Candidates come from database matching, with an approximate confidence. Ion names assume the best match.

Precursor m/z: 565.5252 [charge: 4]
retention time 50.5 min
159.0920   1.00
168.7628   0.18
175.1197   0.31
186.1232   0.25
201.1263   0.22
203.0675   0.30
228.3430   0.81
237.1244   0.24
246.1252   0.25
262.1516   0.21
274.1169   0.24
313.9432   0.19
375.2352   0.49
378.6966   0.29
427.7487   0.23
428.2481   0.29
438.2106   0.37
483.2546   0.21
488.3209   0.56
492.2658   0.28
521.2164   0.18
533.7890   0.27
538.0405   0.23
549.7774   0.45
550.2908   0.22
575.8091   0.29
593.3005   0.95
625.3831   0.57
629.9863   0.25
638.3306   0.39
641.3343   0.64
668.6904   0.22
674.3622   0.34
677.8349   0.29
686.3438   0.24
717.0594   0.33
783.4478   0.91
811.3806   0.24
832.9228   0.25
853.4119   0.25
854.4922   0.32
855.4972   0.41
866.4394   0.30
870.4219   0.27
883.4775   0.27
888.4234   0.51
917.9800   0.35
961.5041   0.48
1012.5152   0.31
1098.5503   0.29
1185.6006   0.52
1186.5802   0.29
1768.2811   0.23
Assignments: {"175.1197": "y1 +R", "262.1516": "y2 +S", "375.2352": "y3 +L", "488.3209": "y4 +L", "625.3831": "y5 +H", "783.4478": "y7 +GT", "854.4922": "y8 +A", "427.7487": "y8++", "492.2658": "y9++ +E", "1098.5503": "y10 +D", "549.7774": "y10++", "1185.6006": "y11 +S", "593.3005": "y11++", "686.3438": "y12++ +W", "811.3806": "y14++ +YS", "186.1232": "b2 +KG", "438.2106": "b4 +DH", "638.3306": "b6 +VT", "888.4234": "b8 +YS", "483.2546": "y9-H2O++", "677.8349": "y12-NH3++", "870.4219": "b8-H2O", "203.0675": "internal SD", "246.1252": "internal SW-CO", "274.1169": "internal SW", "159.0920": "imm(W)"}
Putative peptide: KGDHVTYSWSDEAGTHLLSR
Estimated confidence: confident, 99%
Modifications: none
Formula: C98H147N29O33
Precursor mass error: +0.0 ppm
Explained intensity: 56%
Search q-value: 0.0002
Protein match: Signaling lymphocytic activation molecule (Slamf1, Q9QUM4)
Protein positions: 171-190
Protein's organism: Mus musculus
Residues whose order the peaks leave open: K1-G2, D3-H4, V5-T6, Y7-S8, G14-T15

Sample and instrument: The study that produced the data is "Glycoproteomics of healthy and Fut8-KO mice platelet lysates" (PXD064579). Source organism: Mus musculus. Conditions of this sample: material: platelet lysate; extract: HILIC glycopeptide enrichment of tryptic peptides. Peptides were produced with trypsin as the protease. Mass spectrometer: Orbitrap Exploris 480. Fragmentation method: HCD.